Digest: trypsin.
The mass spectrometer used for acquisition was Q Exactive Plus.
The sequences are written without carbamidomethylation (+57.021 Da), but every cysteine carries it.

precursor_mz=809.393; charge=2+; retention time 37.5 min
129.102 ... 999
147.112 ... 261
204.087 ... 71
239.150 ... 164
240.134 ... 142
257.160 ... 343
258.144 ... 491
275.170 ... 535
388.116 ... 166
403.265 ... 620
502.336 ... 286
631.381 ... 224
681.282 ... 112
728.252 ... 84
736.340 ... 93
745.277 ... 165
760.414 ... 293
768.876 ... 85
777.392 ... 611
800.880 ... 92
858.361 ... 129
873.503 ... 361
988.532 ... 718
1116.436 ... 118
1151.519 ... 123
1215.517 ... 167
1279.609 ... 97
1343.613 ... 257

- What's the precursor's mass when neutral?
  The calculation (m/z − 1.00728) × 2 returns 1616.771 Da.

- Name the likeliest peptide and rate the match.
  (pyro)-QEM(ox)NKDLEEVKQK
Estimated confidence: very strong
Alternatives: none close

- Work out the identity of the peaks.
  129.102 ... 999 y1-H2O
147.112 ... 261 y1
204.087 ... 71 n/a
239.150 ... 164 n/a
240.134 ... 142 n/a
257.160 ... 343 y2-H2O
258.144 ... 491 y2-NH3
275.170 ... 535 y2
388.116 ... 166 b3
403.265 ... 620 y3
502.336 ... 286 y4
631.381 ... 224 y5
681.282 ... 112 b6-CH4SO
728.252 ... 84 b6-NH3
736.340 ... 93 b12^2+
745.277 ... 165 b6
760.414 ... 293 y6
768.876 ... 85 n/a
777.392 ... 611 precursor-CH4SO^2+
800.880 ... 92 precursor-NH3^2+
858.361 ... 129 b7
873.503 ... 361 y7
988.532 ... 718 y8
1116.436 ... 118 b9
1151.519 ... 123 b10-CH4SO
1215.517 ... 167 b10
1279.609 ... 97 b11-CH4SO
1343.613 ... 257 b11

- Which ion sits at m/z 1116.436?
  m/z 1116.436 = b9; the first 9 residues (QEMNKDLEE), charge 1+.

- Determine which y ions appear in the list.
  y1, y2, y3, y4, y5, y6, y7 and y8.

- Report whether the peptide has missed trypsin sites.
  Missed cleavages: 2; C-terminal to K5 and K11.